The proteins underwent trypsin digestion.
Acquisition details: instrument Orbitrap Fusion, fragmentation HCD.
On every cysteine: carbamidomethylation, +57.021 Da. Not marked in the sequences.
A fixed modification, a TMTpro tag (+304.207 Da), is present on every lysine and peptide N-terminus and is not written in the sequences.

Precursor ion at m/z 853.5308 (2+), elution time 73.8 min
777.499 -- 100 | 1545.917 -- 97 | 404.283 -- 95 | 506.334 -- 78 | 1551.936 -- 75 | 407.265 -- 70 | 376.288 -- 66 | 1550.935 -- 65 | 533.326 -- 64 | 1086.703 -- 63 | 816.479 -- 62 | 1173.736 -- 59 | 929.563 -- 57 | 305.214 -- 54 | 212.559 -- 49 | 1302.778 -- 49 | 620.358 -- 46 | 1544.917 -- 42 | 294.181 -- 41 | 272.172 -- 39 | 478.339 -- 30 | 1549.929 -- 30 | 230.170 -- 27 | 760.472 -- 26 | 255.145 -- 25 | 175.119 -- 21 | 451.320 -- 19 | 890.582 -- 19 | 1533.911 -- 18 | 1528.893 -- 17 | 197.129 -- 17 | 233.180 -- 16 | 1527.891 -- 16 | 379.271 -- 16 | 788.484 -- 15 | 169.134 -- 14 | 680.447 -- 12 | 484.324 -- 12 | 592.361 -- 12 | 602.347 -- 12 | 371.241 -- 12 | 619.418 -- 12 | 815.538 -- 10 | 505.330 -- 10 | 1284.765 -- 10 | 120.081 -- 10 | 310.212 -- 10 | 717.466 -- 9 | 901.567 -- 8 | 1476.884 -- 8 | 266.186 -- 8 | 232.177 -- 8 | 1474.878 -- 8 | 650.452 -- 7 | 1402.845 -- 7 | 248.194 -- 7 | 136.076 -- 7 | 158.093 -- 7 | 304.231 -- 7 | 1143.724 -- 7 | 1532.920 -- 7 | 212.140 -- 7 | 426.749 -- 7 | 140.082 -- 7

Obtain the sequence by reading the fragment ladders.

Neutral mass 1705.047 Da (precursor m/z 853.5308, 2+).

With water plus a proton (19.018) as the starting point, the y ladder from the C-terminus reads:
y1 175.119: +156.101 = R
y2 272.172: +97.053 = P
y3 371.241: +99.069 = V
y4 484.324: +113.083 = L/I
y6 680.447: +196.123 = possibly P + V (order not shown)
y7 777.499: +97.052 = P
y8 890.582: +113.083 = L/I
y10 1086.703: +196.121 = possibly P + V (order not shown)
y11 1173.736: +87.033 = S
y12 1302.778: +129.042 = E
From the end of the y ladder to the whole peptide (MH+): 403.28 = V with the terminal +304.21

From the N-terminus, the b series, with one proton (1.007) as its origin:
b1 404.283: +403.276 = V with the terminal +304.21
b2 533.326: +129.043 = E
b3 620.358: +87.032 = S
b5 816.479: +196.121 = possibly P + V (order not shown)
b6 929.563: +113.084 = L/I

Reading, N- to C-terminus: VES[196.121]LP[196.123]LVPR (unresolved stretches are given as masses). L stands for leucine or isoleucine, which have the same mass.

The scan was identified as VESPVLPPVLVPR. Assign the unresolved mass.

PV accounts for the 196.121 gap (calc. 196.121).
PV accounts for the 196.123 gap (calc. 196.121).
The peptide's calculated mass is 1705.046 Da.

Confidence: 99%
What each peak is: 175.119 (y1+); 272.172 (y2+); 371.241 (y3+); 484.324 (y4+); 680.447 (y6+); 777.499 (y7+); 890.582 (y8+); 1086.703 (y10+); 1173.736 (y11+); 1302.778 (y12+); 404.283 (b1+); 533.326 (b2+); 620.358 (b3+); 816.479 (b5+); 929.563 (b6+); 158.093 (y1-NH3+); 255.145 (y2-NH3+); 760.472 (y7-NH3+); 1284.765 (y12-H2O+); 602.347 (b3-H2O+); 376.288 (a1+); 505.330 (a2+); 592.361 (a3+); 788.484 (a5+); 901.567 (a6+); 169.134 (internal-PV-CO); 197.129 (internal-PV); 294.181 (internal-PPV); 310.212 (internal-PVL); 407.265 (internal-PVLP); 506.334 (internal-PPVLV); 305.214 (intact tag)